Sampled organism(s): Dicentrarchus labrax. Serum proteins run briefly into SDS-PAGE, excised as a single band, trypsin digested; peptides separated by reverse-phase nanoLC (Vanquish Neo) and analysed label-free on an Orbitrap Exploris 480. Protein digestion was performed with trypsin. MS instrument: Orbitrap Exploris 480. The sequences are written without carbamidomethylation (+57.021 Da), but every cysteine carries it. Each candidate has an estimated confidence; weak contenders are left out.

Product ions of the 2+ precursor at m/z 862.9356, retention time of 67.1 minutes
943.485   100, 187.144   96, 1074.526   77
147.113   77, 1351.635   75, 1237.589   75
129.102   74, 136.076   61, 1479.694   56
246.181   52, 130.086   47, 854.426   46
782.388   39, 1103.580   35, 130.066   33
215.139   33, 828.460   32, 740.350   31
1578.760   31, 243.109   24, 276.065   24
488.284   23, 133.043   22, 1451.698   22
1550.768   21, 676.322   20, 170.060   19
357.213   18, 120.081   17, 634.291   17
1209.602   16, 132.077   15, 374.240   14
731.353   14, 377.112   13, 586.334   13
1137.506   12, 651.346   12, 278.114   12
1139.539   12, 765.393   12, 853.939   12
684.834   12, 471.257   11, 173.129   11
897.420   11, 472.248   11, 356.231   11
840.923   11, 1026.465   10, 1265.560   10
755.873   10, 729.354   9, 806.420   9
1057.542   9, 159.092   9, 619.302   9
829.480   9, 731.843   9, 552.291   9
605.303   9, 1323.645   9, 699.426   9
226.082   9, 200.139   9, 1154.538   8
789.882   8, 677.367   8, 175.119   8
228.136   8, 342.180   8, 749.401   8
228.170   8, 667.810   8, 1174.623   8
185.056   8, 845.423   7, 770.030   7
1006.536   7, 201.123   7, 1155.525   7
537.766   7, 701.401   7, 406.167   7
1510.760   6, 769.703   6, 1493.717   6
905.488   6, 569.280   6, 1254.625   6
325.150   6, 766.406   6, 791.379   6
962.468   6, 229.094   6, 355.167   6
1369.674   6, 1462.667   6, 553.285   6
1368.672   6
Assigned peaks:
* 147.11 = y1
* 246.18 = y2
* 374.24 = y3
* 488.28 = y4
* 651.35 = y5
* 782.39 = y6
* 897.42 = y7
* 1026.47 = y8
* 1139.54 = y9
* 755.87 = y12²⁺
* 215.14 = b2
* 586.33 = b5
* 828.46 = b7
* 943.49 = b8
* 472.25 = b8²⁺
* 1074.53 = b9
* 537.77 = b9²⁺
* 1237.59 = b10
* 619.30 = b10²⁺
* 1351.64 = b11
* 676.32 = b11²⁺
* 1479.69 = b12
* 740.35 = b12²⁺
* 1578.76 = b13
* 789.88 = b13²⁺
* 129.10 = y1-H2O
* 130.09 = y1-NH3
* 228.17 = y2-H2O
* 356.23 = y3-H2O
* 357.21 = y3-NH3
* 471.26 = y4-NH3
* 1493.72 = y12-NH3
* 667.81 = b11-NH3²⁺
* 1462.67 = b12-NH3
* 731.35 = b12-H2O²⁺
* 731.84 = b12-NH3²⁺
* 187.14 = a2
* 1209.60 = a10
* 1323.65 = a11
* 1451.70 = a12
* 1550.77 = a13
* 853.94 = precursor-H2O²⁺
* 854.43 = precursor-NH3²⁺
* 173.13 = internal LS-CO
* 200.14 = internal QV-CO
* 201.12 = internal LS
* 228.14 = internal QV
* 243.11 = internal NQ
* 278.11 = internal YN
* 342.18 = internal NQV
* 136.08 = Y immonium
ID: TLSQRLEDMYNQVK (99%)
Modifications: none; Mass error: +0.2 ppm; Share of listed intensity explained: 74%; Source protein: Apolipoprotein A-I (LOC127362115, A0A8P4GDQ8); Protein positions: 65-78; Neutral mass: 1723.857 Da; Cleavage: one end was not made by the enzyme